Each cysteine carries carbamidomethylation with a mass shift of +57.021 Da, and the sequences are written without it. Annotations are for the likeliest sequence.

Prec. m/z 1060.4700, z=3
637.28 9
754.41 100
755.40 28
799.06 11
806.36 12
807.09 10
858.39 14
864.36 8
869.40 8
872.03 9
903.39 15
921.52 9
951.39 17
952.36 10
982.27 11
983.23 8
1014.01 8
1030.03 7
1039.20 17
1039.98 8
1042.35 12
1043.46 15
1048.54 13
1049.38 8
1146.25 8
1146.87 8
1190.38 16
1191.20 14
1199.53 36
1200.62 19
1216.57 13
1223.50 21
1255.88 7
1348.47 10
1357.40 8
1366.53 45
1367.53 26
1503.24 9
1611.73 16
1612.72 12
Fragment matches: 637.28 is y4, 864.36 is y6 +NL, 951.39 is y7 +S, 1357.40 is y10 +CDM, 982.27 is y15^2, 1039.20 is y16^2 +L, 1190.38 is y19^2 +CAA, 1216.57 is b11, 1503.24 is b25^2, 1030.03 is y16-H2O^2, 1199.53 is b11-NH3, 903.39 is b16-NH3^2 or b16-H2O^2, 952.36 is y7 iso1, 1200.62 is b11-NH3 iso1
Call: LKESQNTCAALTTFQECDMSNLM(ox)EWR
Posterior probability: 90%
Intensity explained: 31%
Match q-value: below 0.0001
Precursor neutral mass: 3178.388 Da
Order not shown by the fragments: L1-T7, C8-A10, T12-E16, C17-M19, N21-L22, M23-W25

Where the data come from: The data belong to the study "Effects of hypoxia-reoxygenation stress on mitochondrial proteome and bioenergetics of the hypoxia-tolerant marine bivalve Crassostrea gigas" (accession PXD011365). Source species: Magallana gigas. Sample details: material: gill mitochondria; extract: phosphoprotein-enriched mitochondrial proteins. Cleavage enzyme: trypsin. Expect fragment mass errors of up to 0.5 m/z.